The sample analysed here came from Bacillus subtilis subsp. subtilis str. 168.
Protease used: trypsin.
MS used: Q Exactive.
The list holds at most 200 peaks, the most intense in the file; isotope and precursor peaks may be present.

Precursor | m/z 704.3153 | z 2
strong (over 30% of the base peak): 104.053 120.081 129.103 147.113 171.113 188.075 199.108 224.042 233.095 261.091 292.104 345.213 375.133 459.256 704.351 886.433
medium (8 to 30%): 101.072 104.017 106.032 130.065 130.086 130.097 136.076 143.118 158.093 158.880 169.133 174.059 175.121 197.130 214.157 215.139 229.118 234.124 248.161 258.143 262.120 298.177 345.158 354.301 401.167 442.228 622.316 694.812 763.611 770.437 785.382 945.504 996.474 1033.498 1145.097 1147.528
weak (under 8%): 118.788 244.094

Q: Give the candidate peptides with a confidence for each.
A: MENFTYYNPTK, probability 99%

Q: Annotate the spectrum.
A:
* 104.053 = immonium M
* 120.081 = immonium F
* 129.103 = y1-H2O
* 130.086 = y1-NH3
* 136.076 = immonium Y
* 147.113 = y1
* 171.113 = int. PT-CO
* 199.108 = int. PT
* 233.095 = a2
* 234.124 = int. NF-CO
* 244.094 = int. EN
* 248.161 = y2
* 261.091 = b2
* 262.120 = int. NF
* 345.213 = y3
* 375.133 = b3
* 442.228 = y4-NH3
* 459.256 = y4
* 622.316 = y5
* 785.382 = y6
* 886.433 = y7
* 1033.498 = y8

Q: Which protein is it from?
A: Probable NADH-dependent butanol dehydrogenase 2 (yugK, O05240), residues 1 to 11.

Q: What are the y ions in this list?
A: y1, y2, y3, y4, y5, y6, y7 and y8.